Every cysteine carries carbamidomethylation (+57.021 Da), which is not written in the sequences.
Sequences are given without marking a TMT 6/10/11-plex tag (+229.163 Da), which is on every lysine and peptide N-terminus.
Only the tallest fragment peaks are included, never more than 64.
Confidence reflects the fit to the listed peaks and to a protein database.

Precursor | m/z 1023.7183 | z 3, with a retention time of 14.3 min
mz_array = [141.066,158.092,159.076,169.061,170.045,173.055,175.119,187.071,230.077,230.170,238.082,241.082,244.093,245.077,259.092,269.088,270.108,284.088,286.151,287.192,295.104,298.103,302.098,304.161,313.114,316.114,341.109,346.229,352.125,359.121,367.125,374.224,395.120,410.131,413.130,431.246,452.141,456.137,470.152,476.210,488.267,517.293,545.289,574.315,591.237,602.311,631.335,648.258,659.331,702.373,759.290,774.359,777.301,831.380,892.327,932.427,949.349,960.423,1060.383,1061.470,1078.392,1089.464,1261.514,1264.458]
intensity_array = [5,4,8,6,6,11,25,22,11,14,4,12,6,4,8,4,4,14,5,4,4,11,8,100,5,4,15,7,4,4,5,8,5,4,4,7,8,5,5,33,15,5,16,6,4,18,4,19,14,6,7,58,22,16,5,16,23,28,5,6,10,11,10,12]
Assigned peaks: 175.12 [y1], 304.16 [y2], 476.21 [y4], 591.24 [y5], 648.26 [y6], 777.30 [y7], 892.33 [y8], 949.35 [y9], 1078.39 [y10], 1264.46 [y12], 287.19 [b1], 374.22 [b2], 431.25 [b3], 488.27 [b4], 545.29 [b5], 602.31 [b6], 659.33 [b7], 774.36 [b8], 831.38 [b9], 960.42 [b10], 1089.46 [b11], 1261.51 [b13], 158.09 [y1-NH3], 286.15 [y2-H2O], 759.29 [y7-H2O], 1060.38 [y10-H2O], 346.23 [a2], 517.29 [a5], 574.32 [a6], 631.34 [a7], 932.43 [a10], 1061.47 [a11], 159.08 [int. GE-CO], 169.06 [int. GE-H2O], 173.06 [int. GD], 187.07 [int. GE], 230.08 [int. GGD], 241.08 [int. EE-H2O], 244.09 [int. GGE], 245.08 [int. DE], 259.09 [int. EE], 284.09 [int. DGE-H2O], 298.10 [int. GEE-H2O], 302.10 [int. DGE], 316.11 [int. GEE], 359.12 [int. GDGE], 230.17 [cleaved tag]
Suggested sequence: GSGGGGGDGEEGDGGEEGDGEEGDEGDGDER - high
Calculated mass: 3068.1310 Da
Precursor mass error: +0.7 ppm
Share of listed intensity explained: 88%
Bonds covered: 22 of 30
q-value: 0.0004
Neutral mass: 3068.133 Da

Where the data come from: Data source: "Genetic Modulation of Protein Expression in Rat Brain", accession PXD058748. The sample was obtained from Rattus norvegicus. The sample: material: whole brain. Proteolysis was carried out with trypsin. Which instrument and fragmentation? Orbitrap Fusion and HCD.